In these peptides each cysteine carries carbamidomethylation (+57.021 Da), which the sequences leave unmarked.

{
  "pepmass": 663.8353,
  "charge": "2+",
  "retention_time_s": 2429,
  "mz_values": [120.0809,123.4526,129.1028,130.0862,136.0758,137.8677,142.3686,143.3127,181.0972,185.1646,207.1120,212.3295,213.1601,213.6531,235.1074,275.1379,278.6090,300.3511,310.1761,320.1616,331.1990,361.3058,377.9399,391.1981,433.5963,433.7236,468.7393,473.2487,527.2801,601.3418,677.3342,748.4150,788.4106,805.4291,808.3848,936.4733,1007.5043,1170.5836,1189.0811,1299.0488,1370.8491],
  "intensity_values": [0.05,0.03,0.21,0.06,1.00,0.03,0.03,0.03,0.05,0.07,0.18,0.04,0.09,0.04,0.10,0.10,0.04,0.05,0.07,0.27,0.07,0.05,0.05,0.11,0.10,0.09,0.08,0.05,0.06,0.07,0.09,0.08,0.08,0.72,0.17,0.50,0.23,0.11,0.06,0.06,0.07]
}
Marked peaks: y3+ +PSK at 331.1990, y5+ +NR at 601.3418, y6+ +F at 748.4150, y7+ +G at 805.4291, y8+ +M at 936.4733, y8++ at 468.7393, y9+ +A at 1007.5043, y10+ +Y at 1170.5836, b2+ +(+43.01)-IY at 320.1616, b3+ +A at 391.1981, y1-NH3+ at 130.0862, y7-NH3+ at 788.4106, a1+ at 129.1028, int YA-CO at 207.1120, int YA at 235.1074, immonium F at 120.0809, immonium Y at 136.0758
Best hit: (+43.01)-IYAMGFNRPSK (prob. 99%)
Chemical formula: C59H91N17O16S; Theoretical neutral mass: 1325.6550 Da; Backbone bonds with an ion: 7 of 10; Protein's organism: Homo sapiens; Neutral mass: 1325.656 Da

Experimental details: The origin of the sample is Homo sapiens. These are HCD spectra.